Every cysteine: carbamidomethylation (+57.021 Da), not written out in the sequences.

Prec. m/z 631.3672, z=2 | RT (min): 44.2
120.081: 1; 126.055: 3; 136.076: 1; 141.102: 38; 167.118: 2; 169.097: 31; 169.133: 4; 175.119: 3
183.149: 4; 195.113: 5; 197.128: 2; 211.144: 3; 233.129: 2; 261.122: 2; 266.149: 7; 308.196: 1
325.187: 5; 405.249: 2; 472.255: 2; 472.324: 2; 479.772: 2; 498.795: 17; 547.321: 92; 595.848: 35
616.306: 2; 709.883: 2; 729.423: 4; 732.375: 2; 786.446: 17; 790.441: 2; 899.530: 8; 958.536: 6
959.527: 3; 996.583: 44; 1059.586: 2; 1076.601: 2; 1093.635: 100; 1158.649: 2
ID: APPPLGGAELALR (0.99)
Modifications: none
Theoretical neutral mass: 1260.7190 Da
Precursor mass error: +0.7 ppm
Explained intensity: 91%
Cleavages seen: 8 of 12
Residues whose order the peaks leave open: G7-E9, L10-L12
Peak labels: 1093.635 = y11, 547.321 = y11++, 996.583 = y10, 141.102 = a2, 595.848 = y12++, 169.097 = b2, 498.795 = y10++, 786.446 = y8, 899.530 = y9, 266.149 = b3, 195.113 = int. PP, 325.187 = int. PLGG, 729.423 = y7, 183.149 = int. PL-CO, 175.119 = y1, 211.144 = int. PL, 1076.601 = y11-NH3, 472.324 = y4, 405.249 = int. PPPL, 167.118 = int. PP-CO, 308.196 = int. PPL

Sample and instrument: The sample derives from Homo sapiens. Spectra were acquired by HCD fragmentation.